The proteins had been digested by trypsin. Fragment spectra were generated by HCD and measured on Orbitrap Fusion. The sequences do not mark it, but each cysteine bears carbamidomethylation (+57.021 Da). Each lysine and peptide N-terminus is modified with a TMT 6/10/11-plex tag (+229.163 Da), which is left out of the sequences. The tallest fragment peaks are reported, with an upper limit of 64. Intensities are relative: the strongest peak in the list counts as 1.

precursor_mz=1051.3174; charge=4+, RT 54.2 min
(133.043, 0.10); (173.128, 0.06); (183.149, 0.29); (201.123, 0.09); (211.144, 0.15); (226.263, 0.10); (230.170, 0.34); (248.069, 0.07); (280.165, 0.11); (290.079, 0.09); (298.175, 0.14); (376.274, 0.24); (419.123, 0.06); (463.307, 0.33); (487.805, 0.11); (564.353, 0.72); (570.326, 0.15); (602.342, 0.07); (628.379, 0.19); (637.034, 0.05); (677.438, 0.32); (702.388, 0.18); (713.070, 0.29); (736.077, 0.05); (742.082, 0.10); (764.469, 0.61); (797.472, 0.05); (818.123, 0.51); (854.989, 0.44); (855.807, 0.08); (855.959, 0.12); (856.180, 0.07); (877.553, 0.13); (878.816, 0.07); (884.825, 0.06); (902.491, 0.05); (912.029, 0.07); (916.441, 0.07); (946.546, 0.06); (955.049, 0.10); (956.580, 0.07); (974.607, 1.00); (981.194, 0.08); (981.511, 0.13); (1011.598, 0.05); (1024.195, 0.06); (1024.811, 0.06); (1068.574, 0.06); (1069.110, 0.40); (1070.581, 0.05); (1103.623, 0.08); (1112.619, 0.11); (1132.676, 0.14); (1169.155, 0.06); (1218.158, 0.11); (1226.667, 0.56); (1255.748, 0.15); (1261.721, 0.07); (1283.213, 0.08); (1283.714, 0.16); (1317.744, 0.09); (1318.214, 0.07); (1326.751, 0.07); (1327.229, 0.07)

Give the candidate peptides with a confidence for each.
{"SREPQAKPQLDLSIDSLDLSCEEGTPLSITSK": "confident, 99%"}

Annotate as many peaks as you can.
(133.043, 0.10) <C(cam) immonium>; (173.128, 0.06) <LS-CO internal>; (183.149, 0.29) <PL-CO internal>; (201.123, 0.09) <LS internal>; (211.144, 0.15) <PL internal>; (226.263, 0.10) <?>; (230.170, 0.34) <whole tag>; (248.069, 0.07) <SC internal>; (280.165, 0.11) <PLS-H2O internal>; (290.079, 0.09) <CE internal>; (298.175, 0.14) <PLS internal>; (376.274, 0.24) <y1+>; (419.123, 0.06) <CEE internal>; (463.307, 0.33) <y2+>; (487.805, 0.11) <y7++>; (564.353, 0.72) <y3+>; (570.326, 0.15) <b11+++>; (602.342, 0.07) <b3+>; (628.379, 0.19) <b7++>; (637.034, 0.05) <b13+++>; (677.438, 0.32) <y4+>; (702.388, 0.18) <?>; (713.070, 0.29) <b15+++>; (736.077, 0.05) <?>; (742.082, 0.10) <b16+++>; (764.469, 0.61) <y5+>; (797.472, 0.05) <b10++>; (818.123, 0.51) <b18+++>; (854.989, 0.44) <b11++>; (855.807, 0.08) <b19+++>; (855.959, 0.12) <?>; (856.180, 0.07) <?>; (877.553, 0.13) <y6+>; (878.816, 0.07) <?>; (884.825, 0.06) <b20+++>; (902.491, 0.05) <?>; (912.029, 0.07) <?>; (916.441, 0.07) <?>; (946.546, 0.06) <?>; (955.049, 0.10) <b13++>; (956.580, 0.07) <?>; (974.607, 1.00) <y7+>; (981.194, 0.08) <?>; (981.511, 0.13) <?>; (1011.598, 0.05) <b14++>; (1024.195, 0.06) <b23+++>; (1024.811, 0.06) <?>; (1068.574, 0.06) <?>; (1069.110, 0.40) <b15++>; (1070.581, 0.05) <?>; (1103.623, 0.08) <b16-H2O++>; (1112.619, 0.11) <b16++>; (1132.676, 0.14) <y9+>; (1169.155, 0.06) <b17++>; (1218.158, 0.11) <b18-NH3++>; (1226.667, 0.56) <b18++>; (1255.748, 0.15) <b7+>; (1261.721, 0.07) <y10+>; (1283.213, 0.08) <b19++>; (1283.714, 0.16) <b19++ M+1>; (1317.744, 0.09) <?>; (1318.214, 0.07) <b20-NH3++>; (1326.751, 0.07) <?>; (1327.229, 0.07) <?>